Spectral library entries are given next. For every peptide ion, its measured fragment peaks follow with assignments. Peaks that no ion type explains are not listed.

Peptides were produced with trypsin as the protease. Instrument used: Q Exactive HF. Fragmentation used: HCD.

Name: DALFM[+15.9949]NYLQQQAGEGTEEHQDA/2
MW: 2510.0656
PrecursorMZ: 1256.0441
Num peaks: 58
101.071 76 Q immonium
110.072 553 H immonium
120.081 293 F immonium
136.076 215 Y immonium
159.076 88 a2
187.071 407 b2
249.098 105 int EH-H2O
257.124 83 int QQ
262.086 356 int M[+15.9949]N
266.125 225 int HQ
267.109 108 int EH
272.160 144 a3
278.114 83 int NY
295.111 337 int FM[+15.9949]
300.156 999 b3
315.131 144 y3-H2O
333.139 102 y3
381.151 165 int HQD
391.198 85 int NYL
395.166 84 int EHQ
408.195 144 int LFM[+15.9949]
409.154 383 int FM[+15.9949]N
425.150 397 int M[+15.9949]NY
447.227 324 b4
470.200 687 y4
522.237 81 int LFM[+15.9949]N
530.260 103 b5-CH4SO
538.234 122 int M[+15.9949]NYL
566.261 106 a5
572.218 245 int FM[+15.9949]NY
576.252 94 b5-H2O
581.231 109 y5-H2O
594.258 206 b5
599.243 270 y5
691.277 352 b6-NH3
708.297 176 b6
728.279 155 y6
807.365 218 b7-CH4SO
811.317 158 y7-H2O
829.338 132 y7
843.365 101 a7
854.336 231 b7-NH3
868.346 223 y8-H2O
871.367 445 b7
886.356 588 y8
967.426 76 b8-NH3
997.385 79 y9-H2O
1015.398 151 y9
1054.411 164 y10-H2O
1055.394 128 y10-NH3
1072.418 674 y10
1125.434 102 y11-H2O
1143.460 558 y11
1253.513 73 y12-H2O
1271.498 120 y12
1382.545 273 y13-NH3
1510.600 242 y14-NH3
1640.695 118 y15
Confidence in the match: 99%

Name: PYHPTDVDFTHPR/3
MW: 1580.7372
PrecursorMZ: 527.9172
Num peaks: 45
110.071 999 H immonium
112.087 32 R-NH3 immonium
120.081 453 F immonium
136.076 129 Y immonium
158.093 34 y1-NH3
171.112 100 int PT-CO
175.119 197 y1
199.107 54 int PT
205.119 48 y3^2
217.081 21 int TD
233.128 105 a2
235.119 140 int HP
239.114 25 b4-H2O^2
255.146 67 y2-NH3
255.642 26 y4^2
261.125 17 b2
263.101 19 int DF
272.171 339 y2
273.137 34 int YH-CO
289.640 19 b5-H2O^2
296.124 39 int PTD-H2O
301.128 86 int YH
314.134 101 int PTD
329.177 29 y5^2
347.152 21 b6-H2O^2
356.157 70 b6^2
362.168 17 int VDF
392.203 20 y3-NH3
398.181 207 b3
409.230 156 y3
413.203 28 int PTDV
436.219 16 y7^2
451.196 30 int HPTD
463.208 23 b8^2
510.278 189 y4
592.788 31 y10^2
657.345 189 y5
711.310 57 b6
772.373 177 y6
871.438 59 y7
925.409 39 b8
986.465 87 y8
1070.492 17 y9-NH3
1087.516 79 y9
1184.576 34 y10
Confidence in the match: 99%

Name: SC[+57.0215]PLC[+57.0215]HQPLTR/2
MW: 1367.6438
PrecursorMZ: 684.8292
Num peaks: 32
101.071 60 Q immonium
110.072 131 H immonium
112.087 35 R-NH3 immonium
133.043 85 C(cam) immonium
175.119 276 y1
220.075 171 a2
248.070 459 b2
276.166 88 y2
345.122 82 b3
371.175 251 int C[+57.0215]PL
376.214 57 y6^2
426.155 73 int C[+57.0215]HQ
456.228 260 y7^2
458.203 59 b4
469.279 56 y4-NH3
486.304 713 y4
508.233 48 int PLC[+57.0215]H
512.773 133 y8^2
552.786 58 y9-NH3^2
561.298 999 y9^2
596.349 40 y5-H2O
597.338 73 y5-NH3
614.360 332 y5
632.307 49 y10-H2O^2
632.805 49 y10-NH3^2
636.294 188 int PLC[+57.0215]HQ
641.313 55 y10^2
751.422 470 y6
883.354 65 b7
911.452 550 y7
1024.530 148 y8
1121.587 699 y9
Confidence in the match: 99%

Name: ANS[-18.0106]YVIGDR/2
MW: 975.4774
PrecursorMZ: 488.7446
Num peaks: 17
112.087 119 R-NH3 immonium
136.076 185 Y immonium
157.108 51 y1-H2O
158.092 245 a2
169.061 108 b2-NH3
175.119 999 y1
186.087 55 b2
238.082 144 b3-NH3
255.109 168 b3
330.143 96 y3-NH3
332.160 150 int S[-18.0106]YV
347.168 399 y3
443.224 83 y4-NH3
460.251 886 y4
559.319 633 y5
722.382 202 y6
791.409 67 y7
Confidence in the match: 90%

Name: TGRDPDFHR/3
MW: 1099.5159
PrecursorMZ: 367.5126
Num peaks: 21
110.071 999 H immonium
112.087 39 R-NH3 immonium
120.081 170 F immonium
156.593 73 y2^2
158.092 37 b3^2
159.077 60 b2
175.119 230 y1
215.606 39 b4^2
230.127 48 y3^2
295.151 25 y2-NH3
312.177 126 y2
315.178 31 b3
329.156 56 int GRD
336.167 40 y5^2
412.195 37 b4-H2O
430.204 159 b4
459.246 131 y3
500.240 42 y8^2
574.272 94 y4
642.283 92 b6
671.323 21 y5
Confidence in the match: 99%